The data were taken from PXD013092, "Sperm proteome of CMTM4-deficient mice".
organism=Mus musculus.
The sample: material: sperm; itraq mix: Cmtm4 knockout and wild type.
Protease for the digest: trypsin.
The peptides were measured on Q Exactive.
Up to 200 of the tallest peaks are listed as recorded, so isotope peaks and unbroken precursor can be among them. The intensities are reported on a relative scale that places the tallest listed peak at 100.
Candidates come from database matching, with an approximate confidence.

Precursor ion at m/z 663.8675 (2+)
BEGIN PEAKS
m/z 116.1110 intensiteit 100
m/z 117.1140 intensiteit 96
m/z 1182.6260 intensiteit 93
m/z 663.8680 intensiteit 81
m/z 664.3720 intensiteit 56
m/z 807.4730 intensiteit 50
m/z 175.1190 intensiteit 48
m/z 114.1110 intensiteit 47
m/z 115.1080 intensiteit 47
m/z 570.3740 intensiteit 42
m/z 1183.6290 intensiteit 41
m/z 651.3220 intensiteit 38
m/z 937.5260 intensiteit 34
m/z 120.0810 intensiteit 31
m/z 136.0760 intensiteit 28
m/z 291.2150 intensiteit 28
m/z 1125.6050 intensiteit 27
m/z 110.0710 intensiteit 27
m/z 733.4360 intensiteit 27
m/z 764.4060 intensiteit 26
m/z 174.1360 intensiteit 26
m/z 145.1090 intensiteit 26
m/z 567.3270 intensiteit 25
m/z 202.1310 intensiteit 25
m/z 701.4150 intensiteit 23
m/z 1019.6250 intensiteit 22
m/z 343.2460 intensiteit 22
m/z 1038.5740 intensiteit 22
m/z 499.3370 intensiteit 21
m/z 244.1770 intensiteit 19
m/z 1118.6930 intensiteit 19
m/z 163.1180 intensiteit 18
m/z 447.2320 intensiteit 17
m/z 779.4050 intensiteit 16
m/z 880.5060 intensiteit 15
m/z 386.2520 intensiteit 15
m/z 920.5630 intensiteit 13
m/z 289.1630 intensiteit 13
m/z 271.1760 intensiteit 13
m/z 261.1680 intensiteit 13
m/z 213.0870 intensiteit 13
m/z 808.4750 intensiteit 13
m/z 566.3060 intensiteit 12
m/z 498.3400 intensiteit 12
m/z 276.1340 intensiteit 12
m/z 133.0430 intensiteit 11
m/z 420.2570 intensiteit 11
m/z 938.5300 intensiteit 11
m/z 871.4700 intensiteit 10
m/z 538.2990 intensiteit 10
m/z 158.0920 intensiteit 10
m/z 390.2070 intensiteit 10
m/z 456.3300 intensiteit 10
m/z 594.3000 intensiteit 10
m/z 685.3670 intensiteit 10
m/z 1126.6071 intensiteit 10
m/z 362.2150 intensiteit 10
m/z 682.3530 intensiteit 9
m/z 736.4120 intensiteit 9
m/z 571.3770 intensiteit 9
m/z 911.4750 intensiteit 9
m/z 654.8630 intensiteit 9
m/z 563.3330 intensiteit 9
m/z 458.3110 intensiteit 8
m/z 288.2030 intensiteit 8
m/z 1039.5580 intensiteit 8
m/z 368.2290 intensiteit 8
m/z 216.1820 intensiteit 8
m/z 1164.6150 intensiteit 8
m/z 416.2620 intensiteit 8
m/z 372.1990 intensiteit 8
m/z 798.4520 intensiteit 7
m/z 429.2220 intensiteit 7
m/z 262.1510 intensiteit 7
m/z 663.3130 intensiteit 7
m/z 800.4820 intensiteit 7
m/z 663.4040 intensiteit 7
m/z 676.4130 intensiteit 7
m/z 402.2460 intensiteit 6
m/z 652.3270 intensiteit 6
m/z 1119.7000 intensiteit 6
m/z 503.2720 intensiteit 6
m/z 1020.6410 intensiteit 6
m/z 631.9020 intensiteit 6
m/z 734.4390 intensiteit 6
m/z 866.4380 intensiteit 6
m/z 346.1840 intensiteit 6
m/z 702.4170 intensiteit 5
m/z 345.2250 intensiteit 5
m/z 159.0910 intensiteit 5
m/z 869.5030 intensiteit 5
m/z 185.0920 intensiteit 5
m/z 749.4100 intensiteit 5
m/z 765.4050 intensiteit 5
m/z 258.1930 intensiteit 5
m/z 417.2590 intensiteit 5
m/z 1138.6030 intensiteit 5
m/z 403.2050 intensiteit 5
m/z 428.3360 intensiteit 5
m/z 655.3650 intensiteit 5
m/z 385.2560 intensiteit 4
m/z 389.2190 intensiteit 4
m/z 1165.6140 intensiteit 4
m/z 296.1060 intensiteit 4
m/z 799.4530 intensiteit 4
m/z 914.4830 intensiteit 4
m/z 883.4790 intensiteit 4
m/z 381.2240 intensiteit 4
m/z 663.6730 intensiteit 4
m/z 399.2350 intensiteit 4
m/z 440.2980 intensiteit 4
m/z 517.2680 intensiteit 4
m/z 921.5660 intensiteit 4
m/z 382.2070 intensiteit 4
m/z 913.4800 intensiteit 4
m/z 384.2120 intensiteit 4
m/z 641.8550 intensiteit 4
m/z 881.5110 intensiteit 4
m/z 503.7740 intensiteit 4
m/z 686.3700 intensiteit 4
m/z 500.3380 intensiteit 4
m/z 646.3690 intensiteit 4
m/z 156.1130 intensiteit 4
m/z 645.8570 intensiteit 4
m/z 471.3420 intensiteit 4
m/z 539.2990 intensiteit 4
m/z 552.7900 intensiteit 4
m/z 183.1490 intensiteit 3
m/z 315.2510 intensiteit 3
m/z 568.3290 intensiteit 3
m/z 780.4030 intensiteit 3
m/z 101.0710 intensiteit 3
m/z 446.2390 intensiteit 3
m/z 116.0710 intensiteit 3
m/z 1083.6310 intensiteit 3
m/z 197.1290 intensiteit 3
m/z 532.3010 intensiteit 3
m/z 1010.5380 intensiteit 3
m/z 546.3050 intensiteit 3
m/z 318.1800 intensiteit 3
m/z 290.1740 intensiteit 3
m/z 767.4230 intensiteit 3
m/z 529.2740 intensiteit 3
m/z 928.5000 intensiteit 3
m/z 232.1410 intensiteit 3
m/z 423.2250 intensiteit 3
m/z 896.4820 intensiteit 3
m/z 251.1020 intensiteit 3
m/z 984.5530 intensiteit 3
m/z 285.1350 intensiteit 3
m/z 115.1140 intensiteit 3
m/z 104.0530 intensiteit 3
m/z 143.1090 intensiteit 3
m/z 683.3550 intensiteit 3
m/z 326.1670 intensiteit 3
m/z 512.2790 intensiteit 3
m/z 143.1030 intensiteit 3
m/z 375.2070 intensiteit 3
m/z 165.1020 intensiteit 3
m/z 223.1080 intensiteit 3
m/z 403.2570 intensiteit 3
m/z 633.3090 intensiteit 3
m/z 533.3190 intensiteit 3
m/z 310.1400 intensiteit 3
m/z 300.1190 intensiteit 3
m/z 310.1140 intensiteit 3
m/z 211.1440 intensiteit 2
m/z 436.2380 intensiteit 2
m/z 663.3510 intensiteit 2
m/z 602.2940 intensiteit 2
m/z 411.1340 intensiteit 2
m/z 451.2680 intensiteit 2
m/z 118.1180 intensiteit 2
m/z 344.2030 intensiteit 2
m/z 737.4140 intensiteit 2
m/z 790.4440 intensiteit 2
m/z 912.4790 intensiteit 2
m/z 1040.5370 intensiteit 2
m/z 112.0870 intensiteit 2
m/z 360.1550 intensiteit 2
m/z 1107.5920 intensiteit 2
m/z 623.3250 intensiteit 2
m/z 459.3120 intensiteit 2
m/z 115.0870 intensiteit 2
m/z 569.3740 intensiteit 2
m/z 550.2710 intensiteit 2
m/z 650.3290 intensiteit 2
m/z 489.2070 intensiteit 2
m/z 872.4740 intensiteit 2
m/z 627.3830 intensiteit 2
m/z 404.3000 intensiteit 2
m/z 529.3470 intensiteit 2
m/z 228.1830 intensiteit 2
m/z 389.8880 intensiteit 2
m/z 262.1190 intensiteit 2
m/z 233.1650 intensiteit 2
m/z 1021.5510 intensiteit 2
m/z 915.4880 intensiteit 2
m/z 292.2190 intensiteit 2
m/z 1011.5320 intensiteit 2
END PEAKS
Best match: (itraq4)-GSTGFGLFQIR (prob. 0.99)
Chemical formula: C58[13C]3H95N16[15N]O16
Monoisotopic mass: 1325.7214 Da
Cleavages seen: 10 of 10
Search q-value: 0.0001
From protein: Lysozyme-like protein 4 (Lyzl4, Q9D925)
Location: 69-79
Species: Mus musculus
Fragment assignments: 101.0710 is immonium Q | 112.0870 is immonium R-17 | 114.1110 is reporter ion | 115.1080 is reporter ion | 115.1140 is reporter ion | 116.1110 is reporter ion | 117.1140 is reporter ion | 118.1180 is reporter ion 13C | 120.0810 is immonium F | 145.1090 is whole tag | 158.0920 is y1-17 | 174.1360 is a1 | 175.1190 is y1 | 202.1310 is b1 | 261.1680 is a2 | 262.1190 is int. GFG | 271.1760 is y2-17 | 288.2030 is y2 | 289.1630 is b2 | 318.1800 is int. FGL | 362.2150 is a3 | 372.1990 is b3-18 | 389.2190 is int. LFQ | 390.2070 is b3 | 399.2350 is y3-17 | 416.2620 is y3 | 429.2220 is b4-18 | 446.2390 is int. GLFQ | 447.2320 is b4 | 546.3050 is y4-17 | 563.3330 is y4 | 566.3060 is a5 | 594.3000 is b5 | 623.3250 is a6 | 633.3090 is b6-18 | 651.3220 is b6 | 652.3270 is b6 13C | 654.8630 is prec-18(2+) | 655.3650 is prec-18(2+) 13C | 663.8680 is prec(2+) | 664.3720 is prec(2+) 13C | 676.4130 is y5 | 733.4360 is y6 | 734.4390 is y6 13C | 736.4120 is a7 | 737.4140 is a7 13C | 764.4060 is b7 | 765.4050 is b7 13C | 880.5060 is y7 | 881.5110 is y7 13C | 883.4790 is a8 | 911.4750 is b8 | 912.4790 is b8 13C | 937.5260 is y8 | 938.5300 is y8 13C | 1021.5510 is y9-17 | 1038.5740 is y9 | 1107.5920 is y10-18 | 1125.6050 is y10 | 1126.6071 is y10 13C